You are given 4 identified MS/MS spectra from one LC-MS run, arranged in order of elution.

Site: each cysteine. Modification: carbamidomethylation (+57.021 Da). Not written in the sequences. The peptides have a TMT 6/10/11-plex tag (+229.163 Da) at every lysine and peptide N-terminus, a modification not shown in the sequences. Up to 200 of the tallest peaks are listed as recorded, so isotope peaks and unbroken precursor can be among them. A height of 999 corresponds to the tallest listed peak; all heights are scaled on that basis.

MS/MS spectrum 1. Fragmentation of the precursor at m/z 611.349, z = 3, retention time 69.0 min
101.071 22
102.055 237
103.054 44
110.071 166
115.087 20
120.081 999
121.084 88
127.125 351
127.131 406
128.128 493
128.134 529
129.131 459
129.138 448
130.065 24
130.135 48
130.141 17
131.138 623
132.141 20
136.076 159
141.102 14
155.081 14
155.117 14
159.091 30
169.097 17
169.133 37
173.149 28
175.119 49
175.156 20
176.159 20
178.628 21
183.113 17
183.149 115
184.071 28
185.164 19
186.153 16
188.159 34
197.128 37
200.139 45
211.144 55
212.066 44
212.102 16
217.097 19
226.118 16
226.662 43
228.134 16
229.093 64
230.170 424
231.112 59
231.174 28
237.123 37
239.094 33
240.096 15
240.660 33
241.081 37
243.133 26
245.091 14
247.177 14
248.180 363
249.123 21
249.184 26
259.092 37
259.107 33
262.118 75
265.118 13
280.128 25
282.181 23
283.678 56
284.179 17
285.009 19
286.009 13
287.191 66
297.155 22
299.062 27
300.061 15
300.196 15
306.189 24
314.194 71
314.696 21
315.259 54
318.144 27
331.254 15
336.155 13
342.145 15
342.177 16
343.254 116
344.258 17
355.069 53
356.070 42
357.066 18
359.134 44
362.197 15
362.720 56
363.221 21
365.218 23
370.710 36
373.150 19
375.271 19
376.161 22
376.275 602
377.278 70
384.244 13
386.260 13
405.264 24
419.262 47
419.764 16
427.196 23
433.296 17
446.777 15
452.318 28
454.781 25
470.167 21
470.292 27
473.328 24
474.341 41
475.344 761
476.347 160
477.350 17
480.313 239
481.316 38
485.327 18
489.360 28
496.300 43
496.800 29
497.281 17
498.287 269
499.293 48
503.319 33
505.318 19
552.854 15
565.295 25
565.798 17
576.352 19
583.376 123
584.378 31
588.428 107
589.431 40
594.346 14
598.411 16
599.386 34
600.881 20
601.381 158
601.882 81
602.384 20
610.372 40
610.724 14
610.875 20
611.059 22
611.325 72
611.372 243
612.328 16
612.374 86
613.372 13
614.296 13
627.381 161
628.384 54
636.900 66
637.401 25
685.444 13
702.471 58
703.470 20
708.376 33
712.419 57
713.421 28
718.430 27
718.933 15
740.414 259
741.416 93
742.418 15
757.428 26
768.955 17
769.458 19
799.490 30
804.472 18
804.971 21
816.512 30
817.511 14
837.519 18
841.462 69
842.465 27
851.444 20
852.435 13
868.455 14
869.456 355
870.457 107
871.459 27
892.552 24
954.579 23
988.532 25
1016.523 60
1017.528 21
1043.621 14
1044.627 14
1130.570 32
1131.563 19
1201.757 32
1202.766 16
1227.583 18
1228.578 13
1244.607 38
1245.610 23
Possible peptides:
1. GPNLEEFNNIVK (99%)
Cleavages seen: 10 of 11
Taxon: Oreochromis niloticus
Peak identities:
102.055  E immonium
120.081  F immonium
121.084  F immonium iso1
127.125  tag reporter
127.131  tag reporter
128.128  tag reporter
128.134  tag reporter
129.131  tag reporter
129.138  tag reporter
130.135  tag reporter
130.141  tag reporter
131.138  tag reporter
132.141  tag reporter iso1
200.139  internal NL-CO
212.102  internal PN
228.134  internal NL
229.093  internal NN
230.170  intact tag
231.174  intact tag iso1
241.081  internal EE-H2O
243.133  internal LE
259.092  internal EE
262.118  internal FN
287.191  b1
342.177  internal NNI
376.161  internal FNN
376.275  y1
377.278  y1 iso1
384.244  b2
470.292  a3
475.344  y2
476.347  y2 iso1
477.350  y2 iso2
498.287  b3
499.293  b3 iso1
588.428  y3
589.431  y3 iso1
594.346  b4-NH3
685.444  y4-NH3
702.471  y4
703.470  y4 iso1
712.419  a5
713.421  a5 iso1
740.414  b5
741.416  b5 iso1
742.418  b5 iso2
799.490  y5-NH3
816.512  y5
817.511  y5 iso1
841.462  a6
842.465  a6 iso1
851.444  b6-H2O
852.435  b6-NH3
869.456  b6
870.457  b6 iso1
871.459  b6 iso2
988.532  a7
1016.523  b7
1017.528  b7 iso1
1130.570  b8
1131.563  b8 iso1
1227.583  b9-NH3
1228.578  b9-NH3 iso1
1244.607  b9
1245.610  b9 iso1

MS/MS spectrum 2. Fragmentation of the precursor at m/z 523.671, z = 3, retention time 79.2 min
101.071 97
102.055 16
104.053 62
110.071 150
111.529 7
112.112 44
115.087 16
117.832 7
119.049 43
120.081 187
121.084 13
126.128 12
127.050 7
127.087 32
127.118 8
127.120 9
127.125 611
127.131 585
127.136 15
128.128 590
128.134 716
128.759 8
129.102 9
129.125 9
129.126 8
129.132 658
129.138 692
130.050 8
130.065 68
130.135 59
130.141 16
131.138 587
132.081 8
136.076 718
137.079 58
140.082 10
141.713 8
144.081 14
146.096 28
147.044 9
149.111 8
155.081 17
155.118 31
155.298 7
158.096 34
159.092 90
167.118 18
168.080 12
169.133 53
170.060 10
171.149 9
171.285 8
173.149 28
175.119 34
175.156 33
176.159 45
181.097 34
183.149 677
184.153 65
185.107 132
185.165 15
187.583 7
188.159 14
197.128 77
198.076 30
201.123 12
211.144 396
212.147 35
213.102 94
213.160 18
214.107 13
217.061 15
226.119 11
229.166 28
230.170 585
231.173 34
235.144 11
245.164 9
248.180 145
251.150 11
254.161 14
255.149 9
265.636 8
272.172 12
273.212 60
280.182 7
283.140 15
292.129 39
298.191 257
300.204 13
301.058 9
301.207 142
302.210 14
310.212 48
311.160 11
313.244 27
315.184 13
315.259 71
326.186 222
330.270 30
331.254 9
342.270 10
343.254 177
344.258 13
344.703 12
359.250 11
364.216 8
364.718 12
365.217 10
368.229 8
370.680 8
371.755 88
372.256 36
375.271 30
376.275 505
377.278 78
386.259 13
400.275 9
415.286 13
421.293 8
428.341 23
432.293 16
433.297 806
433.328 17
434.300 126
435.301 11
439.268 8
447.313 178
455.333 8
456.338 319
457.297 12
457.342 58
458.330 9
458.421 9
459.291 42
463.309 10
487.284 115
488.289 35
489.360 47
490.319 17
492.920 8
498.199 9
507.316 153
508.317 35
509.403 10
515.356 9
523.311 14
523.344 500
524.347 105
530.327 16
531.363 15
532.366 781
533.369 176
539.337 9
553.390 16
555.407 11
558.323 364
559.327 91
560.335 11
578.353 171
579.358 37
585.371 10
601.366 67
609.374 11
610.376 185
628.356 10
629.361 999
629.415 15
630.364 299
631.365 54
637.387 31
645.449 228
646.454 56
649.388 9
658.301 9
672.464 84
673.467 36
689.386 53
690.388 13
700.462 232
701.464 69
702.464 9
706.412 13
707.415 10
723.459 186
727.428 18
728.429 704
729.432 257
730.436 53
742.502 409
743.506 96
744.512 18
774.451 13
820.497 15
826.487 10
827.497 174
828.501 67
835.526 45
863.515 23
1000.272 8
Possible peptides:
1. AWAAVVPLVGK (99%)
Cleavages seen: 10 of 10
Taxon: Oreochromis niloticus
Peak identities:
126.128  tag reporter
127.120  tag reporter
127.125  tag reporter
127.131  tag reporter
127.136  tag reporter
128.128  tag reporter
128.134  tag reporter
129.125  tag reporter
129.126  tag reporter
129.132  tag reporter
129.138  tag reporter
130.135  tag reporter
130.141  tag reporter
131.138  tag reporter
159.092  W immonium
169.133  internal VP-CO
183.149  internal PL-CO
184.153  internal PL-CO iso1
185.165  internal LV-CO
197.128  internal VP
211.144  internal PL
212.147  internal PL iso1
213.160  internal LV
230.170  intact tag
231.173  intact tag iso1
273.212  a1
301.207  b1
302.210  b1 iso1
310.212  internal VPL
359.250  y1-NH3
371.755  y5 2+
372.256  y5 2+ iso1
376.275  y1
377.278  y1 iso1
415.286  y2-H2O
421.293  y6 2+
433.297  y2
434.300  y2 iso1
435.301  y2 iso2
459.291  a2
487.284  b2
488.289  b2 iso1
530.327  a3
532.366  y3
533.369  y3 iso1
558.323  b3
559.327  b3 iso1
560.335  b3 iso2
601.366  a4
629.361  b4
630.364  b4 iso1
631.365  b4 iso2
645.449  y4
646.454  y4 iso1
728.429  b5
729.432  b5 iso1
730.436  b5 iso2
742.502  y5
743.506  y5 iso1
744.512  y5 iso2
827.497  b6
828.501  b6 iso1
Further peaks fit a co-eluting peptide: ILPFYQAMK (3+, m/z 523.65): b2 456.338, y2 507.316, b3 553.390, y3 578.353, b4 700.462, y4 706.412

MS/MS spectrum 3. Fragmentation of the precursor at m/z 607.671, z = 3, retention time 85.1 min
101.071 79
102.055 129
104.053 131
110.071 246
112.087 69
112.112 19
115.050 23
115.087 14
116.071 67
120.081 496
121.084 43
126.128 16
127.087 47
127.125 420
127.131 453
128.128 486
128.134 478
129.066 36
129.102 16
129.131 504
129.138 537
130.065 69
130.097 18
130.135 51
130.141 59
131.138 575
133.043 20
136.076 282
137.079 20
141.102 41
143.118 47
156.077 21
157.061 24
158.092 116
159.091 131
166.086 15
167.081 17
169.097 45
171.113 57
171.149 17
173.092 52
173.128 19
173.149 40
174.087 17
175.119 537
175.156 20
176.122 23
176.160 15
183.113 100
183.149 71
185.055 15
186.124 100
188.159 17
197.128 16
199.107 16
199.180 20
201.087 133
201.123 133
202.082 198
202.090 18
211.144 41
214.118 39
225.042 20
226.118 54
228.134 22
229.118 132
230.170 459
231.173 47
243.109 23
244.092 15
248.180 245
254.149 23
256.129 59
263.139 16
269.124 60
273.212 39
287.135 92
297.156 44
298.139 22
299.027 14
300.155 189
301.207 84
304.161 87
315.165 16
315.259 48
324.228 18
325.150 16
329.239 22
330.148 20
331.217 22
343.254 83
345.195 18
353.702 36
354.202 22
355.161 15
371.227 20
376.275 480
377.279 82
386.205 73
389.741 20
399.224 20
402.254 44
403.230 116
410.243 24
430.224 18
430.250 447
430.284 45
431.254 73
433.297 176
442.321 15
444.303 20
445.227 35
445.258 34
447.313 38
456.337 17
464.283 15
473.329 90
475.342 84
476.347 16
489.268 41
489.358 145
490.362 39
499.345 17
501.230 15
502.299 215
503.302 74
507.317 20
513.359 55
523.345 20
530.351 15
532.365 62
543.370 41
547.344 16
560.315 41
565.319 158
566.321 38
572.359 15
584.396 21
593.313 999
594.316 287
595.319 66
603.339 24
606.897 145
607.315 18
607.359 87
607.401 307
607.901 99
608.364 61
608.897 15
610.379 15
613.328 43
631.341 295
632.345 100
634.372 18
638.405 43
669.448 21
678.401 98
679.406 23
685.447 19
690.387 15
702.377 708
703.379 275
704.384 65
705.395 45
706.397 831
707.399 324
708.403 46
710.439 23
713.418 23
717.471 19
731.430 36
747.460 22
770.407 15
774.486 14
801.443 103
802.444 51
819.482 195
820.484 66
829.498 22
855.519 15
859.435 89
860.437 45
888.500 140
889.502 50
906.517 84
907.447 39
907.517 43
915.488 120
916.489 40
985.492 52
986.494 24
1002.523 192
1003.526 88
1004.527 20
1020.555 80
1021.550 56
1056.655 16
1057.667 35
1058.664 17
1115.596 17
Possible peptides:
1. AEYILSNVAEVVER (99%)
Cleavages seen: 13 of 13
Taxon: Oreochromis niloticus
Peak identities:
102.055  E immonium
112.087  R-NH3 immonium
126.128  tag reporter
127.125  tag reporter
127.131  tag reporter
128.128  tag reporter
128.134  tag reporter
129.131  tag reporter
129.138  tag reporter
130.135  tag reporter
130.141  tag reporter
131.138  tag reporter
136.076  Y immonium
137.079  Y immonium iso1
143.118  internal VA-CO
158.092  y1-NH3
171.113  internal VA
173.092  internal AE-CO
173.128  internal LS-CO
174.087  internal SN-CO
175.119  y1
176.122  y1 iso1
183.113  internal LS-H2O
186.124  internal NV-CO
201.087  internal AE
201.123  internal LS
202.082  internal SN
202.090  internal AE iso1
214.118  internal NV
229.118  internal EV
230.170  intact tag
231.173  intact tag iso1
273.212  a1
287.135  y2-NH3
297.156  internal LSN-H2O
300.155  internal VAE
301.207  b1
304.161  y2
315.165  internal LSN
386.205  y3-NH3
399.224  internal VAEV
402.254  a2
403.230  y3
430.250  b2
431.254  b2 iso1
502.299  y4
503.302  y4 iso1
565.319  a3
566.321  a3 iso1
593.313  b3
594.316  b3 iso1
595.319  b3 iso2
613.328  y5-H2O
631.341  y5
632.345  y5 iso1
678.401  a4
679.406  a4 iso1
702.377  y6
703.379  y6 iso1
704.384  y6 iso2
706.397  b4
707.399  b4 iso1
708.403  b4 iso2
801.443  y7
802.444  y7 iso1
819.482  b5
820.484  b5 iso1
888.500  b6-H2O
889.502  b6-H2O iso1
906.517  b6
907.517  b6 iso1
915.488  y8
916.489  y8 iso1
985.492  y9-NH3
986.494  y9-NH3 iso1
1002.523  y9
1003.526  y9 iso1
1004.527  y9 iso2
1020.555  b7
1021.550  b7 iso1
1115.596  y10

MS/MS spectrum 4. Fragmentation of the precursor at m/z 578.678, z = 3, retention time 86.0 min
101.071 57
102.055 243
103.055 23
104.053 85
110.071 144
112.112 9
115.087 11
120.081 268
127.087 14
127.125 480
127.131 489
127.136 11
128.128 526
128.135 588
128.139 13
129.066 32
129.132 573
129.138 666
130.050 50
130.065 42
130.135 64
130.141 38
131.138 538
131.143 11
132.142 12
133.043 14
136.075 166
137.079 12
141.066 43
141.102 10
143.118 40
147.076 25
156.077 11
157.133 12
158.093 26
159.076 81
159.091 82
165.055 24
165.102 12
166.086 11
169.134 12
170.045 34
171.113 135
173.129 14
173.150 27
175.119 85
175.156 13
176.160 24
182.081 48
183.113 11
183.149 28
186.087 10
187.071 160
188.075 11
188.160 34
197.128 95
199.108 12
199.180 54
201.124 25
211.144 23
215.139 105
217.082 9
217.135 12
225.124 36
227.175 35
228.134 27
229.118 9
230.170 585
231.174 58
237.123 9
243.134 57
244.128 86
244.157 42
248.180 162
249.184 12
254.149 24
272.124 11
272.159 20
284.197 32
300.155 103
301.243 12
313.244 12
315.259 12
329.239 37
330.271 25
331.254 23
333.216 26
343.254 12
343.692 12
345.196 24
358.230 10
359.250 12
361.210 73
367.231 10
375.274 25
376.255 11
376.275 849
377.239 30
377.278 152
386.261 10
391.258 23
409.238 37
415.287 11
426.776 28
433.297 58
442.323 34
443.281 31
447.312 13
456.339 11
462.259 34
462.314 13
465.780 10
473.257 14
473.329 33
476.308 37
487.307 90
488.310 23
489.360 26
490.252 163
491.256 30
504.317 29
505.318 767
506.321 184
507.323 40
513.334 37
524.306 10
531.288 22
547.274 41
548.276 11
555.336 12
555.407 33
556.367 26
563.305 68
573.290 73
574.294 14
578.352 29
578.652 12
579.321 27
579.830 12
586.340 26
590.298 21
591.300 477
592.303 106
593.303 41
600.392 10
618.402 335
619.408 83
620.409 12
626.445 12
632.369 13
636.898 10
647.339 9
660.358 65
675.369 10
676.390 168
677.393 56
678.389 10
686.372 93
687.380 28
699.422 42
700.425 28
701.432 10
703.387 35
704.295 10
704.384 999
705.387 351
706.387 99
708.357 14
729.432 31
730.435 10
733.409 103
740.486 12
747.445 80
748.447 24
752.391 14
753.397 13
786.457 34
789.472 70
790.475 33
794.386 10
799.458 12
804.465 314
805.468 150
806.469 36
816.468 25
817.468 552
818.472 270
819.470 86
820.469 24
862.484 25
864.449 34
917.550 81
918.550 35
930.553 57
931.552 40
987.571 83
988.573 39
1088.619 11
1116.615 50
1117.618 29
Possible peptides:
1. METLILGELEK (99%)
Cleavages seen: 10 of 10
Taxon: Oreochromis niloticus
Peak identities:
102.055  E immonium
104.053  M immonium
127.125  tag reporter
127.131  tag reporter
127.136  tag reporter
128.128  tag reporter
128.135  tag reporter
128.139  tag reporter
129.132  tag reporter
129.138  tag reporter
130.135  tag reporter
130.141  tag reporter
131.138  tag reporter
131.143  tag reporter
132.142  tag reporter iso1
143.118  internal LG-CO
159.076  internal GE-CO
171.113  internal LG
187.071  internal GE
188.075  internal GE iso1
197.128  internal TL-H2O
199.180  internal LI-CO
215.139  internal TL
225.124  internal EL-H2O
227.175  internal LI
230.170  intact tag
231.174  intact tag iso1
243.134  internal EL
244.157  y2-H2O 2+
284.197  internal ILG
300.155  internal LGE
333.216  a1
359.250  y1-NH3
361.210  b1
376.275  y1
377.278  y1 iso1
462.259  a2
487.307  y2-H2O
488.310  y2-H2O iso1
490.252  b2
491.256  b2 iso1
505.318  y2
506.321  y2 iso1
507.323  y2 iso2
563.305  a3
573.290  b3-H2O
574.294  b3-H2O iso1
591.300  b3
592.303  b3 iso1
593.303  b3 iso2
600.392  y3-H2O
618.402  y3
619.408  y3 iso1
620.409  y3 iso2
676.390  a4
677.393  a4 iso1
686.372  b4-H2O
687.380  b4-H2O iso1
704.384  b4
705.387  b4 iso1
706.387  b4 iso2
729.432  y4-H2O
730.435  y4-H2O iso1
747.445  y4
748.447  y4 iso1
786.457  y5-H2O
789.472  a5
790.475  a5 iso1
799.458  b5-H2O
804.465  y5
805.468  y5 iso1
806.469  y5 iso2
817.468  b5
818.472  b5 iso1
819.470  b5 iso2
820.469  b5 iso3
917.550  y6
918.550  y6 iso1
930.553  b6
931.552  b6 iso1
987.571  b7
988.573  b7 iso1
1088.619  a8
1116.615  b8
1117.618  b8 iso1

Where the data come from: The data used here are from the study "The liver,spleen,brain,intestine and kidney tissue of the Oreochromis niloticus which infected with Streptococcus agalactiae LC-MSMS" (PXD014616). The sample derives from Oreochromis niloticus niloticus. Nile tilapia were infected with a virulent Streptococcus agalactiae strain (HN016) or its attenuated passage-derived strain (YM001), alongside uninfected controls, to study how the pathogen causes acute meningitis. Host tissues were analysed by TMT-labelled quantitative proteomics with high-pH peptide fractionation. Recorded for this sample: fraction: 10. Peptides were produced with trypsin as the protease. Instrument used: Q Exactive. Fragmentation used: HCD.